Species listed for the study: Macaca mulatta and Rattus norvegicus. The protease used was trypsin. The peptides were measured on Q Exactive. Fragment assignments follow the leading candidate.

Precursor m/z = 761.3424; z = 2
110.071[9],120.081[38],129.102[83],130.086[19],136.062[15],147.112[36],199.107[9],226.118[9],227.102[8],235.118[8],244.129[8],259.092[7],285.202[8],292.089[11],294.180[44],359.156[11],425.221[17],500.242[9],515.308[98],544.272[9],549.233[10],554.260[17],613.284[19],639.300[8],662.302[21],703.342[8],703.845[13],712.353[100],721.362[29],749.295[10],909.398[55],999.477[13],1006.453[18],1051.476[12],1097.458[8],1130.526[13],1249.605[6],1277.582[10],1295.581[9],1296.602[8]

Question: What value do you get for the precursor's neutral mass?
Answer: Evaluating 2 × (m/z − 1.00728) gives 1520.670 Da.

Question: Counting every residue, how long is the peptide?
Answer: The peptide is 11 residues long.

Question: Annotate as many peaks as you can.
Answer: 120.081 = imm F; 129.102 = y1-H2O; 130.086 = y1-NH3; 147.112 = y1; 199.107 = internal-PE-CO; 227.102 = internal-PE; 259.092 = internal-EE; 285.202 = b2; 294.180 = y2; 425.221 = y3; 500.242 = b8-H3PO4++; 515.308 = b4-H3PO4; 549.233 = b8++; 554.260 = y4; 613.284 = b4; 639.300 = b10-H3PO4++; 712.353 = precursor-H3PO4++; 909.398 = y7; 999.477 = b8-H3PO4; 1097.458 = b8; 1130.526 = b9-H3PO4; 1277.582 = b10-H3PO4

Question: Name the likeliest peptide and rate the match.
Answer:
1. KRFT[+79.9663]PEEEMFK (prob. 0.99)